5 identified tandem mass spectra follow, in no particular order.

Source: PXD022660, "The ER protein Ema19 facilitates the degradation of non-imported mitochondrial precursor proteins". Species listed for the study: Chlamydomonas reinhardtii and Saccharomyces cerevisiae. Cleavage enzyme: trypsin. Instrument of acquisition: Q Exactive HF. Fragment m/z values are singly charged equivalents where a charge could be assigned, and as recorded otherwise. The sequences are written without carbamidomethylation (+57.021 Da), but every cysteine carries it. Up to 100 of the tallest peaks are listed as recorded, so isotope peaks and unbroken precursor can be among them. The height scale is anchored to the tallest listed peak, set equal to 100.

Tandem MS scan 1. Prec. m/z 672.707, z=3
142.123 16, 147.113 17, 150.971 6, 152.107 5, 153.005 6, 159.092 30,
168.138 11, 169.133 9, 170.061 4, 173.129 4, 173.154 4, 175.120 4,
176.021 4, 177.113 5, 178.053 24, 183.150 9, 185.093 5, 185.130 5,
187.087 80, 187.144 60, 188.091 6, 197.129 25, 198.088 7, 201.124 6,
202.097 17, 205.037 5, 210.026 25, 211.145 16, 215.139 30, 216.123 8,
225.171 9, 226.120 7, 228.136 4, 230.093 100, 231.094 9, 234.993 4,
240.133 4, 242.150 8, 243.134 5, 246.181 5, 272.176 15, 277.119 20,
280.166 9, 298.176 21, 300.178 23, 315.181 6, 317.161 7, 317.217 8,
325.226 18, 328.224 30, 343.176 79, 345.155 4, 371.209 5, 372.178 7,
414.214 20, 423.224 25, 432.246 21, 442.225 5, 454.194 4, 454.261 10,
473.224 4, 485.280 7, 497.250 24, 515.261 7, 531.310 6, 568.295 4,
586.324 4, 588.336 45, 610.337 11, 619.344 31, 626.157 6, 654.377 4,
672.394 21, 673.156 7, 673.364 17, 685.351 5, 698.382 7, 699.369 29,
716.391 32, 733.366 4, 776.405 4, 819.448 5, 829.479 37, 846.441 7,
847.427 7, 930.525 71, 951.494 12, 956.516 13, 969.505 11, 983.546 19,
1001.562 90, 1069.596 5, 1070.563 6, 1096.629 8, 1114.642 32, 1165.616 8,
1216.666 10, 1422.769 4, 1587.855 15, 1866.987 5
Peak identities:
- 187.14: a2
- 197.13: b2-H2O
- 215.14: b2
- 277.12: y2-H2O
- 298.18: b3-H2O
- 423.22: y3
- 619.34: y5
- 819.45: y7
- 956.52: y8
- 1069.60: y9
- 1216.67: y10
- 1587.86: y13
Putative IDs:
- ITTIEEIFLHSLPVKEF (99%)
Mods: none
Explained intensity: 16%
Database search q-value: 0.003
Source protein: Small ribosomal subunit protein uS5 (RPS2, P25443)

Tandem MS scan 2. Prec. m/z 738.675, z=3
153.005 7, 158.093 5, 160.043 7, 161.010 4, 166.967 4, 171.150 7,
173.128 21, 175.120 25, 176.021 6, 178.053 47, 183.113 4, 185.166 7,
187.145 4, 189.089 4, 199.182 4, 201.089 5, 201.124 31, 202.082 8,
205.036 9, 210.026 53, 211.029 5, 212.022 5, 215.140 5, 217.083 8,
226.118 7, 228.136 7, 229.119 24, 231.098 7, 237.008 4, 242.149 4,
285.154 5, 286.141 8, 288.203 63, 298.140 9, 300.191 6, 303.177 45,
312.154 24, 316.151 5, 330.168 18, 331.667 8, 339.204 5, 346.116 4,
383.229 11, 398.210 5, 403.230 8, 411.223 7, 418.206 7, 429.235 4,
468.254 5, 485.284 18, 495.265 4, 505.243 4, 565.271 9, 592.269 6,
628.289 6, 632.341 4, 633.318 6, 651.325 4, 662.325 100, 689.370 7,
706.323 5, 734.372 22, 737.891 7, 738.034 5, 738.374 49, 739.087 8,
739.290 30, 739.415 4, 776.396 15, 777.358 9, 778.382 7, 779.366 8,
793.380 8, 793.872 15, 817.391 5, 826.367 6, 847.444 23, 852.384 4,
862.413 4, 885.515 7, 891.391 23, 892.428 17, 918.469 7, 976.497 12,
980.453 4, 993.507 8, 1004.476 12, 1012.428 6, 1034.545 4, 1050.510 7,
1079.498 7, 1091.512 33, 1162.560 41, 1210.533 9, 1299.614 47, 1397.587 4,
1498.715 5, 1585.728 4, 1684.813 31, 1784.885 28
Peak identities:
- 158.09: y1-NH3
- 175.12: y1
- 303.18: y2
- 331.67: y5²⁺
- 346.12: internal-CNA
- 418.21: y3
- 565.27: y4
- 662.33: y5
- 777.36: y6
- 817.39: b7
- 891.39: y7
- 980.45: b8
- 1004.48: y8
- 1210.53: b10
Putative IDs:
- TKEICNAYTELNDPFDQR (99%)
Mods: only the fixed ones
Explained intensity: 20%
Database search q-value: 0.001
Source protein: Lysine--tRNA ligase, cytoplasmic (KRS1, P15180)

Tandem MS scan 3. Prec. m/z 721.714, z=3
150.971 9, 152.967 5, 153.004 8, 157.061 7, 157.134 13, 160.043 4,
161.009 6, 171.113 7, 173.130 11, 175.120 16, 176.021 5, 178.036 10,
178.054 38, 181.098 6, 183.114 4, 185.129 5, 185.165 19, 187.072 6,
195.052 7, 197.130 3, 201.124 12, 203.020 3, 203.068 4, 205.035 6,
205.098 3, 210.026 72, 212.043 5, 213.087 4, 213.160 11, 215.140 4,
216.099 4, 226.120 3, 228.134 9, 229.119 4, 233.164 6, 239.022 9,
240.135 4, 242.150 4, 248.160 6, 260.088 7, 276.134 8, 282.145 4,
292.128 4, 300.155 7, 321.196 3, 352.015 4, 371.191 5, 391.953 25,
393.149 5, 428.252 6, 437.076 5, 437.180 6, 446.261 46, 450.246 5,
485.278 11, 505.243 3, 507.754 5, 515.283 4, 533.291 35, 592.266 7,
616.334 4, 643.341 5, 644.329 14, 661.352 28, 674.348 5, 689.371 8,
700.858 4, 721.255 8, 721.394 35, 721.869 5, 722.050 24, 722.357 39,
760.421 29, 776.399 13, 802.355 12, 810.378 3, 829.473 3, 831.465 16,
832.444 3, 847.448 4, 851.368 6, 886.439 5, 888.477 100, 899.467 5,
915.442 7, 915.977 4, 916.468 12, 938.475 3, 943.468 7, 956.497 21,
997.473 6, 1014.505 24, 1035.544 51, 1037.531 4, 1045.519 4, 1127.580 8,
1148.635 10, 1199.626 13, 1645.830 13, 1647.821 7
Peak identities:
- 157.13: internal-AL-CO
- 171.11: internal-AV
- 185.13: internal-AL
- 185.17: a2
- 205.10: internal-FG
- 213.16: b2
- 216.10: internal-QS
- 228.13: internal-VQ
- 242.15: internal-GAL
- 248.16: y2
- 276.13: internal-FGA
- 282.15: internal-PTT-H2O
- 300.16: internal-PTT
- 428.25: y4-H2O
- 446.26: y4
- 507.75: b9²⁺
- 515.28: y5-H2O
- 533.29: y5
- 643.34: y6-H2O
- 644.33: y6-NH3
- 661.35: y6
- 760.42: y7
- 831.47: y8
- 886.44: b7
- 888.48: y9
- 943.47: b8
- 997.47: b9-NH3
- 1014.51: b9
- 1035.54: y10
- 1127.58: b10
- 1148.64: y11
Putative IDs:
- VLKEQCQGALFGAVQSPTTK selected as M+1 (99%)
Mods: only the fixed ones
Explained intensity: 44%
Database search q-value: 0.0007
Source protein: Homoisocitrate dehydrogenase, mitochondrial (LYS12, P40495)

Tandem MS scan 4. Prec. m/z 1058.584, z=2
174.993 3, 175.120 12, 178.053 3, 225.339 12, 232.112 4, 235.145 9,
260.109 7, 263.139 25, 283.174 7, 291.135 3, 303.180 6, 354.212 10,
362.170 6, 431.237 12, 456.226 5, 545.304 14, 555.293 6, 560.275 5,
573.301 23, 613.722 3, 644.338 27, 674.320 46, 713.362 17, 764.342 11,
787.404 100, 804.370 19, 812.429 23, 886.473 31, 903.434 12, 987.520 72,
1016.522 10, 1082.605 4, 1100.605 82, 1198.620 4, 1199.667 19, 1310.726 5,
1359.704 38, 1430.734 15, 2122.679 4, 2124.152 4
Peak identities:
- 175.12: y1
- 303.18: y2
- 431.24: y3
- 560.28: y4
- 674.32: y5
- 787.40: y6
- 886.47: y7
- 987.52: y8
- 1082.61: y9-H2O
- 1100.61: y9
- 1199.67: y10
- 1359.70: y11
- 1430.73: y12
Putative IDs:
- TVRKSIACVLTVINEQQR selected as M+1 (90%)
Mods: only the fixed ones
Explained intensity: 62%
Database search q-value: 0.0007
Source protein: Large ribosomal subunit protein uL29A (RPL35A, P0CX84)

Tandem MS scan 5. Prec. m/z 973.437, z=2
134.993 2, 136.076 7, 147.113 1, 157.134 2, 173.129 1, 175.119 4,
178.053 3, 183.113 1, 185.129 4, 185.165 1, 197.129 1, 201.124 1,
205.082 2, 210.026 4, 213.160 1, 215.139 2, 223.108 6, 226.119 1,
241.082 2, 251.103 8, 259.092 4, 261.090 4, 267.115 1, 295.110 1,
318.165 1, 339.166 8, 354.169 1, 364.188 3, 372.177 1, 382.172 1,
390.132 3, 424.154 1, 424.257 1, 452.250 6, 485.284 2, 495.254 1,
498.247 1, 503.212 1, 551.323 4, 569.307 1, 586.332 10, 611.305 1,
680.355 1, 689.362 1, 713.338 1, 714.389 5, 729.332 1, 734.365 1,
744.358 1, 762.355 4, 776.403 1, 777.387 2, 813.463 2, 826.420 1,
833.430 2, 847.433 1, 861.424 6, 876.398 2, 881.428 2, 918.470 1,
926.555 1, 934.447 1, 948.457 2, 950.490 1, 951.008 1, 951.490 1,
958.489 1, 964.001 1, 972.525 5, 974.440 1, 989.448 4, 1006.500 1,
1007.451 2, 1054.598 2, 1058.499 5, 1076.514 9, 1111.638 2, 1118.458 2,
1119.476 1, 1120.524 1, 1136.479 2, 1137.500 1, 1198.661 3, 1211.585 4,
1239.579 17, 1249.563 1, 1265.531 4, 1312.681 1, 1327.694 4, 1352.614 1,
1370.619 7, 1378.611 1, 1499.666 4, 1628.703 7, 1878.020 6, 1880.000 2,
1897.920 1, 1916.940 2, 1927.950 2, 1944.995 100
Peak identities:
- 136.08: imm(Y)
- 205.08: y2
- 223.11: a2
- 251.10: b2
- 318.17: y3
- 354.17: internal-EEL-H2O
- 364.19: b3
- 372.18: internal-EEL
- 390.13: internal-MEE
- 424.15: internal-YME
- 734.37: a7
- 762.36: b7
- 833.43: a8
- 861.42: b8
- 948.46: b9
- 1058.50: b10-H2O
- 1076.51: b10
- 1211.59: a11
- 1239.58: b11
- 1352.61: b12-H2O
- 1370.62: b12
- 1499.67: b13
- 1628.70: b14
Putative IDs:
- SYIFGGHVSQYMEELAD (99%)
Mods: none
Explained intensity: 28%
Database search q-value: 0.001
Source protein: Large ribosomal subunit protein uL18 (RPL5, P26321)